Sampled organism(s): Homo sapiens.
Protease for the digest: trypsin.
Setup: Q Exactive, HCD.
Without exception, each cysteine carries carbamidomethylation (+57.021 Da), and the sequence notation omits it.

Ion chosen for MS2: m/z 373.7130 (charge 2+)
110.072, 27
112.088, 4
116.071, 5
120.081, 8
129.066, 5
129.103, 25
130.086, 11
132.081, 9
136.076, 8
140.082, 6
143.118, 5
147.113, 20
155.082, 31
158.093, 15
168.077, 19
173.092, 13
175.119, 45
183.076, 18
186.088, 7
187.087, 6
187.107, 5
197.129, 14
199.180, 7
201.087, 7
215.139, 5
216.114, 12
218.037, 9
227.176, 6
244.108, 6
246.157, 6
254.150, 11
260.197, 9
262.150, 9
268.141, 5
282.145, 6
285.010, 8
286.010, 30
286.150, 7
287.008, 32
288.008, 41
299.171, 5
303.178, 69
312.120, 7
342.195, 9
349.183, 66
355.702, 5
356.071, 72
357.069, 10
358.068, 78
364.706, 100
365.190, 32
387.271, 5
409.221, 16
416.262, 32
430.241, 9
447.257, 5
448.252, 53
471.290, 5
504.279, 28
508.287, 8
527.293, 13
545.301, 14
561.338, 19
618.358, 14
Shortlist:
1. QGLVSSR	very high
Monoisotopic mass: 745.4083 Da
Precursor mass error: +4.3 ppm
Species: Homo sapiens
Peak identities: 364.706: precursor-18^2, 349.183: y3, 448.252: y4, 175.119: y1, 168.077: b2-18, 561.338: y5, 158.093: a2, 618.358: y6, 216.114: y4-17^2, 262.150: y2, 430.241: y4-18, 186.088: b2, 282.145: b3-17, 299.171: b3, 112.088: immonium R-17